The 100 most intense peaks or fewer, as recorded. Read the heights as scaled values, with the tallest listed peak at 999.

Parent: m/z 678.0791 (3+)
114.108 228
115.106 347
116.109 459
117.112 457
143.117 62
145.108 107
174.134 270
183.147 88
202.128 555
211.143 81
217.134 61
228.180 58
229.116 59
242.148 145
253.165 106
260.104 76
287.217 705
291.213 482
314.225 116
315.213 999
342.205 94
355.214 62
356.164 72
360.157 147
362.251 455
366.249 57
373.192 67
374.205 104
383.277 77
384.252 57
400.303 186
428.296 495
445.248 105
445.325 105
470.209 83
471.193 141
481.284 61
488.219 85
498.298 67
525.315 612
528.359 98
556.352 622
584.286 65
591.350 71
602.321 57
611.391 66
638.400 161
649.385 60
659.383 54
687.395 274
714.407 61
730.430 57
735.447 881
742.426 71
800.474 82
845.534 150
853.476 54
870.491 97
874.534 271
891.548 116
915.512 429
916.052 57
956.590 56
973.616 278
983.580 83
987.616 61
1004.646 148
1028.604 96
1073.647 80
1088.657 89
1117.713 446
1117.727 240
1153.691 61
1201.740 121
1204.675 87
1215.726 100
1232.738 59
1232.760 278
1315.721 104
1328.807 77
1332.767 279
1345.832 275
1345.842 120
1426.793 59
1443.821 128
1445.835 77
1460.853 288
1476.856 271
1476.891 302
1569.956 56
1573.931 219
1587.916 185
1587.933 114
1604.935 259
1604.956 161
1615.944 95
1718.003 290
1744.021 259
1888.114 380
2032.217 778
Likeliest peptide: [iTRAQ4plex]-GIIQMLDLLRPIYAK[iTRAQ4plex]
Confidence: 99%
Competing matches: none
Modified residues: an iTRAQ 4-plex tag on the N-terminus and an iTRAQ 4-plex tag on K15; Theoretical neutral mass: 2031.2158 Da; Precursor error: -0.2 ppm; Intensity explained: 67%; Bond coverage: 14 of 14; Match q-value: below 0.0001; Protein's organism: Acidithiobacillus ferrooxidans; Order taken from the database: none
Fragment matches: 114.108 is reporter ion; 115.106 is reporter ion; 116.109 is reporter ion; 117.112 is reporter ion; 145.108 is whole tag; 174.134 is a1; 183.147 is int. PI-CO; 202.128 is b1; 211.143 is int. PI; 229.116 is int. LD; 242.148 is int. IQ; 260.104 is int. QM; 287.217 is a2; 291.213 is y1; 315.213 is b2; 360.157 is int. MLD; 362.251 is y2; 374.205 is int. PIY; 383.277 is int. LLR; 400.303 is a3; 428.296 is b3; 498.298 is int. DLLR; 525.315 is y3; 528.359 is a4; 556.352 is b4; 638.400 is y4; 649.385 is b10(2+); 687.395 is b5; 730.430 is y11-NH3(2+); 735.447 is y5; 800.474 is b6; 874.534 is y6-NH3; 891.548 is y6; 915.512 is b7; 916.052 is y14(2+); 987.616 is y7-NH3; 1004.646 is y7; 1028.604 is b8; 1117.727 is y8; 1215.726 is y9-NH3; 1232.738 is y9; 1328.807 is y10-NH3; 1345.832 is y10; 1476.856 is y11; 1587.916 is y12-NH3; 1604.935 is y12; 1718.003 is y13; 2032.217 is p

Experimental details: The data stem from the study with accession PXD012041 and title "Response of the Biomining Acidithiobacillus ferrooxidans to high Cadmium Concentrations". Sample: Acidithiobacillus ferrooxidans ATCC 53993. Cells washed, sonicated; proteins precipitated, reduced (TCEP), alkylated (MMTS), trypsin-digested, iTRAQ 4-plex labelled (114 control, 115 adapted 100 mM CdSO4, 116 75 mM CdSO4 shock), pooled; nanoLC C18 250 min gradient, TripleTOF 5600 IDA. Conditions of this sample: strain: ATCC 53993; material: cells; itraq mix: control (114), adapted to 100 mM CdSO4 (115), 60 min shock in 75 mM CdSO4 (116). The proteins were cleaved with trypsin. Data acquired on TripleTOF 5600.